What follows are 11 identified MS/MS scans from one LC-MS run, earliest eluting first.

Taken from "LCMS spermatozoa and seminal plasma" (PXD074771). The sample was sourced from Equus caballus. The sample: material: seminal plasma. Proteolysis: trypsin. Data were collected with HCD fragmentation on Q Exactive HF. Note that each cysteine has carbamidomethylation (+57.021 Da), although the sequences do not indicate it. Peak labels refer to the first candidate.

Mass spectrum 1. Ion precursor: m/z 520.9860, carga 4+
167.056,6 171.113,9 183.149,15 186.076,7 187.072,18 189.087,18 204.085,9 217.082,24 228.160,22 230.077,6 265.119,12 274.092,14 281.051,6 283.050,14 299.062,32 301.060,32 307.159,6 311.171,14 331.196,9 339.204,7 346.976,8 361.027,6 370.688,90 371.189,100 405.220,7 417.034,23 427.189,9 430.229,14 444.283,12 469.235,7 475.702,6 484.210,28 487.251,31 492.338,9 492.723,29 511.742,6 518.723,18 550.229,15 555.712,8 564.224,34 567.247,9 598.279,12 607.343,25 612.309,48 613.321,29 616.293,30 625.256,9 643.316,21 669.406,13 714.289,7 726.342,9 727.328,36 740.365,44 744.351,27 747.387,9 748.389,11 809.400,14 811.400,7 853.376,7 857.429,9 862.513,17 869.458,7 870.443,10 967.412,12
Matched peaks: 339.204: int PLQ; 427.189: b7++; 430.229: y4+; 484.210: b8++; 487.251: y5+; 555.712: b9-NH3++; 564.224: b9++; 598.279: y6-H2O+; 616.293: y6+; 625.256: b5+; 726.342: y7-H2O+; 727.328: y7-NH3+; 744.351: y7+; 853.376: b7+; 857.429: y8+; 967.412: b8+
Best hit: KHDEDIDNCPLQEGPGEK
ID confidence: 99%
Chemical formula: C85H133N25O34S; Bonds covered: 9 of 17; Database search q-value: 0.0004

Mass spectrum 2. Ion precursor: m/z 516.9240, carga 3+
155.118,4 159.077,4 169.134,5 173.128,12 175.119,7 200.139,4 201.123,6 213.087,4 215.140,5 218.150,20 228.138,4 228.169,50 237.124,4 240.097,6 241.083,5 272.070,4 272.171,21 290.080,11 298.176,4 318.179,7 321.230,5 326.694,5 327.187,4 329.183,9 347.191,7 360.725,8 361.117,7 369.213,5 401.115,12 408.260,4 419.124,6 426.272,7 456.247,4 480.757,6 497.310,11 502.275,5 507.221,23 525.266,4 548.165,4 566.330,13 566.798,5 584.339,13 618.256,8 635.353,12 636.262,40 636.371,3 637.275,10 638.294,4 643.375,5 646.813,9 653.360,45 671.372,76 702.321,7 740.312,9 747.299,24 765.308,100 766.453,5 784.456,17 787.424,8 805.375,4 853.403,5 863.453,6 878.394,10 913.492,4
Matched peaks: 159.077: int SA; 200.139: y2-H2O+; 201.123: y2-NH3+; 218.150: y2+; 272.070: int EC-H2O; 290.080: int EC; 298.176: int PLS; 321.230: b3-H2O+; 327.187: b7-H2O++; 329.183: y3-H2O+; 347.191: y3+; 361.117: int CEA; 369.213: int PLSA; 401.115: int EEC-H2O; 408.260: b4-H2O+; 419.124: int EEC; 426.272: b4+; 456.247: int PLSAS; 497.310: b5+; 507.221: y4+; 548.165: int EECE; 566.330: b6-H2O+; 584.339: b6+; 618.256: y5-H2O+; 636.262: y5+; 643.375: a7+; 653.360: b7-H2O+; 671.372: b7+; 702.321: y13-NH3++; 747.299: y6-H2O+; 765.308: y6+; 766.453: b8-H2O+; 784.456: b8+; 878.394: y7+; 913.492: b9+
Best hit: KPLSASSIEECEAK
ID confidence: 99%
Chemical formula: C64H109N17O25S; Bonds covered: 9 of 13; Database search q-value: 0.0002; Protein match: Plasminogen (PLG, A0A9L0SQ87); Taxon: Equus caballus

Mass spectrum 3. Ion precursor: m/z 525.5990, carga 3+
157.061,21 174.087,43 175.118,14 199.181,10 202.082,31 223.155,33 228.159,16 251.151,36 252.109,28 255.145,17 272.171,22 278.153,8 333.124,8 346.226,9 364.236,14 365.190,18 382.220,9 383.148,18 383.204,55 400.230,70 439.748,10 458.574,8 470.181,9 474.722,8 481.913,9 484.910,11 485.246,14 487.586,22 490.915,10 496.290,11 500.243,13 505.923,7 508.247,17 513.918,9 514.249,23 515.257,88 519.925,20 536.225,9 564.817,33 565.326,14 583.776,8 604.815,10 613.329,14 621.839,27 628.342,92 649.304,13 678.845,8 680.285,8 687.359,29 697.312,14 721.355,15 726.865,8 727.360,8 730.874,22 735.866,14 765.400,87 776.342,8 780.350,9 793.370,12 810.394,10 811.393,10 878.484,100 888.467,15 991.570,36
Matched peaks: 174.087: a2+; 175.118: y1+; 202.082: b2+; 223.155: int HI-CO; 251.151: int HI; 252.109: int NH; 255.145: y2-NH3+; 272.171: y2+; 333.124: b3+; 364.236: int HII; 365.190: int NHI; 382.220: y3-H2O+; 383.148: int MNH; 383.204: y6++; 400.230: y3+; 439.748: y7++; 458.574: y11+++; 470.181: int SMNH; 487.586: y12+++; 496.290: y8++; 515.257: y4+; 519.925: precursor-NH3+++; 564.817: y9++; 613.329: y10-NH3++; 621.839: y10++; 628.342: y5+; 678.845: y11-NH3++; 680.285: b6-NH3+; 687.359: y11++; 697.312: b6+; 730.874: y12++; 765.400: y6+; 793.370: b7-NH3+; 810.394: b7+; 811.393: b7+ isotope; 878.484: y7+; 991.570: y8+
Best hit: NSMNHIIHIDQPR
ID confidence: 99%
Chemical formula: C66H107N23O20S; Bonds covered: 12 of 12; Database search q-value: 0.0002; Protein match: Neprilysin (MME, F7B8E7); Taxon: Equus caballus

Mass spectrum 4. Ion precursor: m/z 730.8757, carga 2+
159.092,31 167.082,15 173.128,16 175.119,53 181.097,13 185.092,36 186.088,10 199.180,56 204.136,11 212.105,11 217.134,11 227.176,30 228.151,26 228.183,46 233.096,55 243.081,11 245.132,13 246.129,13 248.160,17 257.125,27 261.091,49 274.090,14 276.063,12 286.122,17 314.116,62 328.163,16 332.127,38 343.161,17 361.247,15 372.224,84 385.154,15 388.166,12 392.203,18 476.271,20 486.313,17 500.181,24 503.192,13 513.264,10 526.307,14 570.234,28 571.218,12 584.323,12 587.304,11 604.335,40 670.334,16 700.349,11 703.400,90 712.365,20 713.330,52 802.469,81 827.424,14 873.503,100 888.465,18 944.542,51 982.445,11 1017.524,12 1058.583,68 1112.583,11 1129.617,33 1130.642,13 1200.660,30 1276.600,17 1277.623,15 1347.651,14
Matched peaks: 186.088: int AN; 233.096: a2+; 243.081: b2-H2O+; 248.160: y2+; 257.125: int AAN; 261.091: b2+; 314.116: b3-H2O+; 328.163: int AANA; 332.127: b3+; 343.161: int VQD; 361.247: y3+; 385.154: b4-H2O+; 388.166: int MAAN; 476.271: y4+; 500.181: b5-NH3+; 570.234: b6-H2O+; 571.218: b6-NH3+; 587.304: y5-NH3+; 604.335: y5+; 703.400: y6+; 802.469: y7+; 873.503: y8+; 944.542: y9+; 1058.583: y10+; 1112.583: y11-NH3+; 1129.617: y11+; 1200.660: y12+
Best hit: EMAANAAVVQDITK
ID confidence: 99%
Chemical formula: C61H105N17O22S; Bonds covered: 11 of 13; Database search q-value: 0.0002; Protein match: A-kinase anchoring protein 12 (AKAP12, A0A3Q2H659); Taxon: Equus caballus

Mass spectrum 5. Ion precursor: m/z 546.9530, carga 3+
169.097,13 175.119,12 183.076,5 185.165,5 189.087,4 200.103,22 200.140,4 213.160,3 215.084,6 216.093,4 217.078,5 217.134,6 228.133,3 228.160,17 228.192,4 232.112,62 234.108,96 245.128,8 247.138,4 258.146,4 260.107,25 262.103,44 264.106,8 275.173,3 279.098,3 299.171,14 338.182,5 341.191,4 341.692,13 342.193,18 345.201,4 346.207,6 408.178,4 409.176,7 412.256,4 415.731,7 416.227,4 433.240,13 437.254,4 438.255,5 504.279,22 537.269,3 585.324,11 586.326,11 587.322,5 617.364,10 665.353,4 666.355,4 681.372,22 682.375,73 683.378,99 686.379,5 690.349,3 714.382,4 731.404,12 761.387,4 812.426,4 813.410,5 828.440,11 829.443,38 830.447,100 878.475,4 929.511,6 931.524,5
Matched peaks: 183.076: b2-NH3+; 200.103: b2+; 258.146: y2-NH3+; 275.173: y2+; 299.171: b3+; 346.207: y3+; 412.256: b4+; 433.240: y4+; 504.279: y5+; 617.364: y6+; 690.349: b6+; 714.382: y7-NH3+; 731.404: y7+; 761.387: b7+; 878.475: y8+
Best hit: AQVIYDAFNLASAQK
ID confidence: 90%
Chemical formula: C74H115N19O23; Bonds covered: 11 of 14; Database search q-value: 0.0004

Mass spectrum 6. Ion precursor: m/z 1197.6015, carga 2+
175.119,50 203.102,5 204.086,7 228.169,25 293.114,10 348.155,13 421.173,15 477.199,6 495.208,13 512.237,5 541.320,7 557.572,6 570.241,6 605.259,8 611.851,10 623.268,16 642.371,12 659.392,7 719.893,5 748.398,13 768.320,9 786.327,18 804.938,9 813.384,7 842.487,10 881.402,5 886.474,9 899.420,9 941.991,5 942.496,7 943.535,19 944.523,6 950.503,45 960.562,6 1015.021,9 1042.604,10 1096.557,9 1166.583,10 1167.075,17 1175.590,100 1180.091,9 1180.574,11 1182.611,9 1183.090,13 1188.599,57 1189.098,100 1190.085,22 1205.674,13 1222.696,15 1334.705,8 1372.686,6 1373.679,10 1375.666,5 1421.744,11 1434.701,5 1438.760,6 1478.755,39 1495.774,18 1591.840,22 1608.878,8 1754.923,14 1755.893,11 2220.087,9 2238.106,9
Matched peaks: 175.119: y1+; 203.102: b2+; 293.114: int YE; 348.155: b3-H2O+; 421.173: int YEQ; 477.199: b4-H2O+; 495.208: b4+; 541.320: y4-NH3+; 605.259: b5-H2O+; 611.851: y10++; 623.268: b5+; 642.371: y5-NH3+; 659.392: y5+; 719.893: y12++; 748.398: y13++; 768.320: b6-H2O+; 786.327: b6+; 804.938: y14++; 842.487: y7-NH3+; 881.402: b7-H2O+; 886.474: y15++; 899.420: b7+; 941.991: y16-NH3++; 942.496: y16-NH3++ isotope; 943.535: y8-NH3+; 950.503: y16++; 960.562: y8+; 1015.021: y17++; 1042.604: y9-NH3+; 1096.557: y18++; 1188.599: precursor-H2O++; 1189.098: precursor-NH3++; 1205.674: y10-NH3+; 1222.696: y10+; 1334.705: y11-NH3+; 1421.744: y12-NH3+; 1438.760: y12+; 1478.755: y13-NH3+; 1495.774: y13+; 1591.840: y14-NH3+; 1608.878: y14+; 1754.923: y15-NH3+; 2220.087: b19+
Best hit: TTYEQYLGSEYVTSITNLRR
ID confidence: 99%
Chemical formula: C105H164N28O36; Bonds covered: 11 of 19; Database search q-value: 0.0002; Protein match: Lactotransferrin (LTF, O77811); Taxon: Equus caballus

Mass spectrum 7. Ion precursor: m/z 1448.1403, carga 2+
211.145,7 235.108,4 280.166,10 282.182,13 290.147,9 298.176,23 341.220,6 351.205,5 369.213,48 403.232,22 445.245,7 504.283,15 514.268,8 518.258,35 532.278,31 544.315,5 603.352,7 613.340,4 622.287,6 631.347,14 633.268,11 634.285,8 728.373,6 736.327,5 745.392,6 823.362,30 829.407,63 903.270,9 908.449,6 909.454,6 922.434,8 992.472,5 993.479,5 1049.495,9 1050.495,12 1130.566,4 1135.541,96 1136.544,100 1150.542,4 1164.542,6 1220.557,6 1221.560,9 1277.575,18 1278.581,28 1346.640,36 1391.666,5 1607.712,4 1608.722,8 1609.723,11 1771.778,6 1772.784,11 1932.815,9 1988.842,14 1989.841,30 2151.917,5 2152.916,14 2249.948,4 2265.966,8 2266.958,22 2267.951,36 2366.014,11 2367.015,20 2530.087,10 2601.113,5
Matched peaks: 280.166: b3-H2O+; 282.182: int PIA; 290.147: y2+; 298.176: b3+; 341.220: a4+; 351.205: b4-H2O+; 369.213: b4+; 403.232: y3+; 445.245: int PIAY; 504.283: a5+; 514.268: b5-H2O+; 518.258: y4+; 532.278: b5+; 544.315: int PIAYV; 603.352: a6+; 613.340: b6-H2O+; 631.347: b6+; 745.392: b7+; 829.407: y7+; 908.449: b8+; 909.454: b8+ isotope; 992.472: y8+; 993.479: y8+ isotope; 1049.495: y9+; 1220.557: y11+; 1221.560: y11+ isotope; 1277.575: y12+; 1607.712: y15+
Best hit: SPIAYVNYGCYCGLGGNGYPVDDIDR
ID confidence: 99%
Chemical formula: C126H183N33O42S2; Bonds covered: 15 of 25; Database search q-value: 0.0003

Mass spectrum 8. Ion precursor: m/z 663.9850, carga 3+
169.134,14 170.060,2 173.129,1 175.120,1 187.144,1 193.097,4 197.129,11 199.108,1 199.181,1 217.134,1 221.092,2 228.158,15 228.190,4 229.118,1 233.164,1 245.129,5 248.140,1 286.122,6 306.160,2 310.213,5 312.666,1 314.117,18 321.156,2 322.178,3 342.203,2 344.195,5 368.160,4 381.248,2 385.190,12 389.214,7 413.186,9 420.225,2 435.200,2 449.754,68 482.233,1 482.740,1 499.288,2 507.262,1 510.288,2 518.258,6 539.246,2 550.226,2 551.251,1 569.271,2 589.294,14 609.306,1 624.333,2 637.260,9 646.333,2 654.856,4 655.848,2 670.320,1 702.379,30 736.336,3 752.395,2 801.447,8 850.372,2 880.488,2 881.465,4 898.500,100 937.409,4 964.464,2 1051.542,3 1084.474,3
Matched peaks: 175.120: y1+; 193.097: a2+; 221.092: b2+; 306.160: y2+; 368.160: b3+; 435.200: y3+; 550.226: y4+; 609.306: b5+; 637.260: y5+; 736.336: y6+; 850.372: y7+; 937.409: y8+; 1084.474: y9+
Best hit: GYFIQPTVFSNVSDEMR
ID confidence: 90%
Chemical formula: C89H132N22O28S; Bonds covered: 12 of 16; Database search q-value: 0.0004; Protein match: Aldehyde dehydrogenase 1A1 (ALDH1A1, P15437); Taxon: Equus caballus

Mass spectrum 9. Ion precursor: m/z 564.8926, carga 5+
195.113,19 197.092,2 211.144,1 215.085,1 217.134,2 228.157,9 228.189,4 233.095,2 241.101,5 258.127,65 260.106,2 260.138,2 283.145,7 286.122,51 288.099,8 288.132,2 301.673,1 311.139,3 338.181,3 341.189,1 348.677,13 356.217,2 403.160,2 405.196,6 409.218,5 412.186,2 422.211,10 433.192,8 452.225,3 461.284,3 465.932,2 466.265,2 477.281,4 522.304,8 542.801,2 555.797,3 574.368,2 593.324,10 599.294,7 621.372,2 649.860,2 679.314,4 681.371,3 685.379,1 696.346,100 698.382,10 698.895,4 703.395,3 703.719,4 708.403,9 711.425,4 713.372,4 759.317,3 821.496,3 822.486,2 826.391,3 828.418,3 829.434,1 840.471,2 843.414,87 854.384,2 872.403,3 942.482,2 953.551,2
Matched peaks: 283.145: a2+; 311.139: b2+; 356.217: y6++; 412.186: b3+; 461.284: y4+; 465.932: y12+++; 466.265: y12+++ isotope; 477.281: y8++; 542.801: y9++; 574.368: y5+; 593.324: y10++; 649.860: y11++; 711.425: y6+; 840.471: y7+; 953.551: y8+
Best hit: YFTWDPSRFPQPLTMLEHLASKR
ID confidence: 90%
Chemical formula: C131H194N34O34S; Bonds covered: 11 of 22; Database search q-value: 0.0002; Protein match: Neutral alpha-glucosidase AB (GANAB, F7C4H8); Taxon: Equus caballus

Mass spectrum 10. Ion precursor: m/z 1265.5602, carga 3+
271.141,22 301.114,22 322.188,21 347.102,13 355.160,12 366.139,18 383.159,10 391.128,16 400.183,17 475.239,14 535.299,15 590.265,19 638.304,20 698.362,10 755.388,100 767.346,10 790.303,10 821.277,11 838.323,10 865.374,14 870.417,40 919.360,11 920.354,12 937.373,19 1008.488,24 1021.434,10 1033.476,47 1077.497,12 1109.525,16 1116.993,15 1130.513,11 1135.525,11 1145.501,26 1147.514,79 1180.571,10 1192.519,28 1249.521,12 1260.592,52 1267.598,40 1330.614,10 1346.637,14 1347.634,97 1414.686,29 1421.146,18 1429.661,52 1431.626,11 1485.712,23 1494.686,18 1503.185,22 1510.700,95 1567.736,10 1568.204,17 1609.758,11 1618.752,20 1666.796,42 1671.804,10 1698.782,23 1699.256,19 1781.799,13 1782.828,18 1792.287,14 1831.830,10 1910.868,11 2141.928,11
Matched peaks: 271.141: b3+; 301.114: int NGE; 322.188: y2+; 347.102: int GEC; 383.159: b4-NH3+; 391.128: int ECT; 400.183: b4+; 475.239: int FPMV; 535.299: y4+; 590.265: int PMVFD; 698.362: y5+; 755.388: y6+; 790.303: b7+; 870.417: y7+; 919.360: b8-H2O+; 920.354: b8-NH3+; 937.373: b8+; 1033.476: y8+; 1147.514: y9+; 1192.519: y20++; 1260.592: y10+; 1330.614: y11-NH3+; 1347.634: y11+; 1421.146: y24-NH3++; 1429.661: y24++; 1494.686: y25-NH3++; 1503.185: y25++; 1510.700: y12+; 1567.736: y26++; 1609.758: y13+; 1666.796: y14+; 1781.799: y15+; 1910.868: y16+
Best hit: VNGECTEFPMVFDKTEEDGVYSLNYDGYNVFR
ID confidence: 99%
Chemical formula: C168H240N40O57S2; Bonds covered: 20 of 31; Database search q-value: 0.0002; Protein match: Major allergen Equ c 1 (Q95182); Taxon: Equus caballus
Probably co-isolated: NQGPCGSCWAFSATGALEGQMFR, 2+, precursor 1266.54. Ions: 767.346: y6+; 1008.488: y9+; 1414.686: y13+; 1485.712: y14+; 1671.804: y15+; 1831.830: y16+

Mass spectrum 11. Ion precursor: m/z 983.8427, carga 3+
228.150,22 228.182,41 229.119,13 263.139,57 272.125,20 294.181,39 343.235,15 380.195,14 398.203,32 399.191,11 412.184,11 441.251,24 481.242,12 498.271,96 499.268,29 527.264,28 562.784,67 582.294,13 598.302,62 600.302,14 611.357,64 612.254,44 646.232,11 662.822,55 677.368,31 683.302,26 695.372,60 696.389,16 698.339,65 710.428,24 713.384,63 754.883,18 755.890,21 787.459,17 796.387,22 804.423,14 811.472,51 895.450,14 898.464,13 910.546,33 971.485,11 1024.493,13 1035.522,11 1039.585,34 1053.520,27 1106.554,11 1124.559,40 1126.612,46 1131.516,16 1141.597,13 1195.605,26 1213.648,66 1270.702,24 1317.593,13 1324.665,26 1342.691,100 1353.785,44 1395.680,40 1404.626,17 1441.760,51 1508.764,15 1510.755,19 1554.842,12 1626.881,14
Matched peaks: 229.119: int VE; 272.125: int AAE; 294.181: y2+; 380.195: b5-H2O+; 398.203: b5+; 412.184: int PDGAA; 441.251: y3+; 481.242: b6-H2O+; 498.271: y4+; 582.294: b7-H2O+; 600.302: b7+; 611.357: y5+; 695.372: b8-H2O+; 710.428: y6+; 713.384: b8+; 811.472: y7+; 910.546: y8+; 1035.522: b12-H2O+; 1039.585: y9+; 1053.520: b12+; 1106.554: b13-H2O+; 1124.559: b13+; 1126.612: y10+; 1195.605: b14+; 1213.648: y11+; 1342.691: y12+; 1395.680: b16+; 1441.760: y13+; 1508.764: b17+; 1554.842: y14+
Best hit: TGPAATTLPDGAAAEALVESSEVTVIGFFK
ID confidence: 99%
Chemical formula: C132H209N31O45; Bonds covered: 19 of 29; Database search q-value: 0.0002; Protein match: Protein disulfide-isomerase (P4HB, A0A9L0RNA6); Taxon: Equus caballus